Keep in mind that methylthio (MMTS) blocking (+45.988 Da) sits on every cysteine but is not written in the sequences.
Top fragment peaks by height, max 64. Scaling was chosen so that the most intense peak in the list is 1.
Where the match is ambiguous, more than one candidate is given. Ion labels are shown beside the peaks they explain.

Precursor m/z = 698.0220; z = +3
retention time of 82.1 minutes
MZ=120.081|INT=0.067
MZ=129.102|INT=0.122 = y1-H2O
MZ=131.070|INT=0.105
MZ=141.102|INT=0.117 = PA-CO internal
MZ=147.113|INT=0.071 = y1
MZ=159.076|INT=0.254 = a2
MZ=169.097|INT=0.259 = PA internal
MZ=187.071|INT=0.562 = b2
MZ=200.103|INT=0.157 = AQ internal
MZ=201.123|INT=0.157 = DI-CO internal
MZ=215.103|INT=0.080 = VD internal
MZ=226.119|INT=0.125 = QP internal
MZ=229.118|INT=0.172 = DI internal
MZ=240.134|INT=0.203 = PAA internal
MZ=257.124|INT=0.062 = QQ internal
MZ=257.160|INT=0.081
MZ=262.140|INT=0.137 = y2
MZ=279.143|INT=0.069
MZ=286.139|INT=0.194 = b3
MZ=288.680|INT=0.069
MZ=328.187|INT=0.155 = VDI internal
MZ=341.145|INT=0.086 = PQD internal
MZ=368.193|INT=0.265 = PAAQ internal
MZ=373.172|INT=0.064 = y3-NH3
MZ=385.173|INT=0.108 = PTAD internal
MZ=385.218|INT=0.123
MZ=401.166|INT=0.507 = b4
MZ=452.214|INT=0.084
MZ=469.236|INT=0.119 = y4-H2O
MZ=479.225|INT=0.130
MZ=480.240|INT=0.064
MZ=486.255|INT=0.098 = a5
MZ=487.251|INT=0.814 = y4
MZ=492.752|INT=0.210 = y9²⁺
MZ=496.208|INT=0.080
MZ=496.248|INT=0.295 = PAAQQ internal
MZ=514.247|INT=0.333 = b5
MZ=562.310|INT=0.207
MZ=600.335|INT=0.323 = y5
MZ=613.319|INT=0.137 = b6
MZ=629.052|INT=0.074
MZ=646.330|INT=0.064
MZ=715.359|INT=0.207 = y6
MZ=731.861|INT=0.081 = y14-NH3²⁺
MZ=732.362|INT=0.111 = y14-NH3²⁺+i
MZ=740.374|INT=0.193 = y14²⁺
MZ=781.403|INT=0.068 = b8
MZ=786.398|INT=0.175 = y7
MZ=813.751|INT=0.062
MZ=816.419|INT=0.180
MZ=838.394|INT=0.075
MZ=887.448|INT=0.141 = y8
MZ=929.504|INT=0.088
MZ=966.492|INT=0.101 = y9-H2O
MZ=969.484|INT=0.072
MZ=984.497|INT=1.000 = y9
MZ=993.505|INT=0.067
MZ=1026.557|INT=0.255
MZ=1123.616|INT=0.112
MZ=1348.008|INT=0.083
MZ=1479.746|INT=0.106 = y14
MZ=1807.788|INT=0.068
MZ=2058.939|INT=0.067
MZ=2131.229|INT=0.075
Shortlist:
  DAVDIVPAAQQPTADLPQDK (prob. 0.99)
PTMs: none; Calculated monoisotopic mass: 2091.0484 Da; Precursor neutral mass: 2091.044 Da; Residues whose order the peaks leave open: D1-A2, P7-A8, A9-Q11, P17-Q18
Further peaks fit a co-eluting peptide: EKPDVASELPPIVEGNEIR, charge 3, m/z 698.03; its peaks: y7 816.419, y8 929.504, b9 969.484, y9 1026.557, y10 1123.616

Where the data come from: This sample is of Marchantia polymorpha origin. Digestion enzyme: trypsin. Run on Orbitrap Exploris 480, fragmented with HCD.